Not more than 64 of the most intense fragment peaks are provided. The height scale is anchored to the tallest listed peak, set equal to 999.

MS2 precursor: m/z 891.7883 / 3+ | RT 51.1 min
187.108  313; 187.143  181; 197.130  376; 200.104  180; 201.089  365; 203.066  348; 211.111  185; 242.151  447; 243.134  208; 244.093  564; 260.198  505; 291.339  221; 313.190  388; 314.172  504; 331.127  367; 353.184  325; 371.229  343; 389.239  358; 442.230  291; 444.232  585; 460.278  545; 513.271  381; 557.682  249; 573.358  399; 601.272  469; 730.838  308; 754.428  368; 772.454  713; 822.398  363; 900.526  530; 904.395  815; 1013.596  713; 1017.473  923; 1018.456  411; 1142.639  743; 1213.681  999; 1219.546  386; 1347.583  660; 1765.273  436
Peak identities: {"260.198": "y2", "389.239": "y3", "460.278": "y4", "573.358": "y5", "772.454": "y7", "900.526": "y8", "1013.596": "y9", "1142.639": "y10", "1213.681": "y11", "601.272": "b5", "904.395": "b8", "1017.473": "b9", "1219.546": "b11", "1347.583": "b12", "730.838": "b13(2+)", "371.229": "y3-18", "200.104": "internal QA", "201.089": "internal AE", "203.066": "internal DS", "242.151": "internal QI", "243.134": "internal LE", "244.093": "internal DQ", "314.172": "internal IAE", "331.127": "internal SDQ", "442.230": "internal QIAE"}
Candidate peptides:
  K[Carboxymethyl]LEGDSTDLSDQIAELQAQIAELK: fair

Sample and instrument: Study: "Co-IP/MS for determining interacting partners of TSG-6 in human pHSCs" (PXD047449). Species sampled: Homo sapiens. The sample: material: primary hepatic stellate cells; treatment: vehicle (PBS); time: 1 h; extract: anti-His tag co-immunoprecipitation. The sample was digested using trypsin. MS instrument: Orbitrap Fusion | fragmentation: HCD.